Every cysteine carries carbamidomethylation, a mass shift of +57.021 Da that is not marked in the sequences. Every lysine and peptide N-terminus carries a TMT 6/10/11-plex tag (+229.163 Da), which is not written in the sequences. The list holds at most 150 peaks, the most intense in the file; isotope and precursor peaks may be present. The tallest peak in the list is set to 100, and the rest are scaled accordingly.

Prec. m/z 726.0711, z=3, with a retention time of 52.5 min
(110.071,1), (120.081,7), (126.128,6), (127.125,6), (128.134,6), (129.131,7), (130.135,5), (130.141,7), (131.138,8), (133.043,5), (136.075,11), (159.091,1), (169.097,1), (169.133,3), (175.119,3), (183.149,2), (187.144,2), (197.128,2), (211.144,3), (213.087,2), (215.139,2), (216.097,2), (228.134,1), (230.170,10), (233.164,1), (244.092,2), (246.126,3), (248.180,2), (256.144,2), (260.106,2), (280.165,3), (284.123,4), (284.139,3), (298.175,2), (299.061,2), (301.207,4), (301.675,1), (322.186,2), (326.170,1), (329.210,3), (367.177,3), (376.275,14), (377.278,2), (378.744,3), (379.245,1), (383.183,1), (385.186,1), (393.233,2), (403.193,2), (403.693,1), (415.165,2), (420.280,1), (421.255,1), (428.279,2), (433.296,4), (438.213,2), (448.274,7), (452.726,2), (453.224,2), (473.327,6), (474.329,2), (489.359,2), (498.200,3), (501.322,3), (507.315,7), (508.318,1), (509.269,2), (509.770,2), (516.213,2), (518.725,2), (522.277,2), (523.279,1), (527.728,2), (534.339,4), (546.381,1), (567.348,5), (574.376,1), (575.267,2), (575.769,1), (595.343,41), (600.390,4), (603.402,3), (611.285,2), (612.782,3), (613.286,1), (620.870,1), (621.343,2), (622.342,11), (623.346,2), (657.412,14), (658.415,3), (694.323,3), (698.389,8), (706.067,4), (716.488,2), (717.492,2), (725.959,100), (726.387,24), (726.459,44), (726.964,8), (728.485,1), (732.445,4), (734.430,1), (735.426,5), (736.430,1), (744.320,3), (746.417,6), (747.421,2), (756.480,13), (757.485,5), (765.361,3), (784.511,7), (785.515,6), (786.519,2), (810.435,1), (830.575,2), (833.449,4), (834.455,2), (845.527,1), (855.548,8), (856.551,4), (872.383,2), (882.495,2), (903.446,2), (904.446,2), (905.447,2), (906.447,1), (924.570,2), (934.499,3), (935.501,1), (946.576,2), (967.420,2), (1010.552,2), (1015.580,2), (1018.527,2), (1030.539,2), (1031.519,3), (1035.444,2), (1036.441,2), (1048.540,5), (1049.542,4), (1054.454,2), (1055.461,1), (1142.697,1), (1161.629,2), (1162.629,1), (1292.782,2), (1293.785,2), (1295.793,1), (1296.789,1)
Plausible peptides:
- TVAVGVVCLNTSPDLVFR | 99%
Mass error: -0.5 ppm; Cleavages seen: 14 of 17; Order not shown by the fragments: T1-A3, P13-D14
Explained peaks: immonium F = 120.081, reporter = 126.128, reporter = 127.125, reporter = 128.134, reporter = 129.131, reporter = 130.135, reporter = 130.141, reporter = 131.138, immonium C(cam) = 133.043, y(1) = 175.119, internal AVG = 228.134, cleaved tag = 230.170, y(2) = 322.186, internal PDL = 326.170, y(3) = 421.255, a(3) = 473.327, a(3) M+1 = 474.329, b(3) = 501.322, y(4) = 534.339, b(4) = 600.390, b(5) = 657.412, b(5) M+1 = 658.415, a(6) = 728.485, y(6) = 746.417, y(6) M+1 = 747.421, b(6) = 756.480, b(6) M+1 = 757.485, y(7) = 833.449, y(7) M+1 = 834.455, b(7) = 855.548, b(7) M+1 = 856.551, y(8) = 934.499, y(8) M+1 = 935.501, b(8) = 1015.580, y(9)-H2O = 1030.539, y(9)-NH3 = 1031.519, y(9) = 1048.540, y(9) M+1 = 1049.542, y(10) = 1161.629, y(10) M+1 = 1162.629
Likely also present: YEVLGLLGK, charge 2, m/z 725.46; its peaks: y(1) = 376.275, y(2) = 433.296, b(2) = 522.277, y(3) = 546.381, b(3) = 621.343, y(5) = 716.488, b(4) = 734.430

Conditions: organism=Oceanidesulfovibrio marinus. Cleaved with trypsin. The fragmentation method was HCD, and the measurements were made on Q Exactive Plus.